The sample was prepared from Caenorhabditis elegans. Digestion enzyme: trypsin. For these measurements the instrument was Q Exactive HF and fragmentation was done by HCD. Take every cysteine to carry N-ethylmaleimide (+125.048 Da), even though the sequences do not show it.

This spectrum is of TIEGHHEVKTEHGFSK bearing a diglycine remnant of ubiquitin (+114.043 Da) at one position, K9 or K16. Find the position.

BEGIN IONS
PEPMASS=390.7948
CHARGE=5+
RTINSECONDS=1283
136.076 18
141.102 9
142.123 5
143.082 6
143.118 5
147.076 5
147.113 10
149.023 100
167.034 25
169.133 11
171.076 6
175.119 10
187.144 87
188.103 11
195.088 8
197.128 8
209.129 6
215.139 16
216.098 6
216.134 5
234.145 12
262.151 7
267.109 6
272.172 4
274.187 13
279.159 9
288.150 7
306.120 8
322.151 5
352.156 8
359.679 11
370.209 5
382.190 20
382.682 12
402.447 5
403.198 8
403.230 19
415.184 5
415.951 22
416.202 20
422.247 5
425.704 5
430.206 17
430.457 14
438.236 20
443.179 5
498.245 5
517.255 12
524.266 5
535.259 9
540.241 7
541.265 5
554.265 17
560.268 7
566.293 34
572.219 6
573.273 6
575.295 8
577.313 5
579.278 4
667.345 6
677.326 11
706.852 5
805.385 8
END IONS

Ion(s) y1 at 147.113, y2 at 234.145 and y4 at 438.236: match for K9, no match for K16. Result: site K9, TIEGHHEVK[GG]TEHGFSK.

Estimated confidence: secure, 99%
Identified fragments: 147.113 [y1] | 234.145 [y2] | 438.236 [y4] | 575.295 [y5] | 288.150 [y5++] | 805.385 [y7] | 403.198 [y7++] | 524.266 [y8++] | 706.852 [y11++] | 517.255 [y12+++] | 579.278 [y14+++] | 215.139 [b2] | 216.134 [y2-H2O] | 197.128 [b2-H2O] | 187.144 [a2]